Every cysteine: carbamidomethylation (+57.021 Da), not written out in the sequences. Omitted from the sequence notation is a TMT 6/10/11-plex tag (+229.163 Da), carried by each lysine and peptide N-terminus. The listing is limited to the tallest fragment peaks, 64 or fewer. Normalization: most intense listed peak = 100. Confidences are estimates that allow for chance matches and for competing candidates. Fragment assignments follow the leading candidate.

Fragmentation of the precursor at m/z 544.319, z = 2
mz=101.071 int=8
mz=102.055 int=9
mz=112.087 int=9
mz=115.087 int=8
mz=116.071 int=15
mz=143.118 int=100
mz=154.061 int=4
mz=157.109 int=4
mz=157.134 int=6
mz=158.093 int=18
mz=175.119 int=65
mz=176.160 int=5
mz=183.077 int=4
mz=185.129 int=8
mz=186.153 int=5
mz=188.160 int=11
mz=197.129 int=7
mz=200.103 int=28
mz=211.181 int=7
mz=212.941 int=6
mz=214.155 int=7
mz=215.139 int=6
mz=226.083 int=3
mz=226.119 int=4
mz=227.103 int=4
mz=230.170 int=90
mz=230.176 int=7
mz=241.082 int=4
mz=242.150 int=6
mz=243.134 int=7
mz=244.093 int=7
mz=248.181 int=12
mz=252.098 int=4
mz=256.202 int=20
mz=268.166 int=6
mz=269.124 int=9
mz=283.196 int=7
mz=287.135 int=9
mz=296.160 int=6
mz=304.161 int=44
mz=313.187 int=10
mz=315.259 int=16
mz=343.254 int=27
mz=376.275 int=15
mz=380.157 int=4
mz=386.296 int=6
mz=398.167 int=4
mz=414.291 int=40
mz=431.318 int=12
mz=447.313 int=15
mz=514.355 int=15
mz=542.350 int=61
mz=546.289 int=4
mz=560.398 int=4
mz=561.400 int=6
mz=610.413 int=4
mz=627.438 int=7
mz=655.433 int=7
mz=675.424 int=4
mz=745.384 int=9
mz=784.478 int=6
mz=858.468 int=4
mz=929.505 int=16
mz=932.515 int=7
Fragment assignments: y1 (175.119), y2 (304.161), y4 (546.289), y6 (745.384), b1 (343.254), b2 (414.291), b3 (542.350), b4 (655.433), b5 (784.478), y1-H2O (157.109), y1-NH3 (158.093), y2-NH3 (287.135), a1 (315.259), a2 (386.296), a3 (514.355), a4 (627.438), AQI internal (313.187), imm. Q (101.071), imm. E (102.055), imm. R-NH3 (112.087), whole tag (230.170)
Possible sequences:
  LAQIEER (near certain, 99%)
Share of listed intensity explained: 52%
Cleavages seen: 6 of 6
From protein: Activator 1 subunit 5 (RfC3, Q9VKW3)
Location: 297-303
Protein's organism: Drosophila melanogaster
Measured neutral mass: 1086.623 Da

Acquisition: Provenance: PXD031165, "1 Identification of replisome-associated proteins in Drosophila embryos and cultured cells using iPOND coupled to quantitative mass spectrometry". Sample organism: Drosophila melanogaster. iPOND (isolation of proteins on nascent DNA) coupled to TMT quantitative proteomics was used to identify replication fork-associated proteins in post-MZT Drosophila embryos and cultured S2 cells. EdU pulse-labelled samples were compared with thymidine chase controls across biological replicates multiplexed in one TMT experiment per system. Conditions of this sample: material: whole embryos; time: 3-5 h after egg laying (post-MZT); extract: iPOND streptavidin pull-down of EdU-labelled nascent chromatin; multiplexed conditions: EdU pulse and thymidine chase replicates. The enzyme used for digestion was trypsin. Fragmentation used: HCD.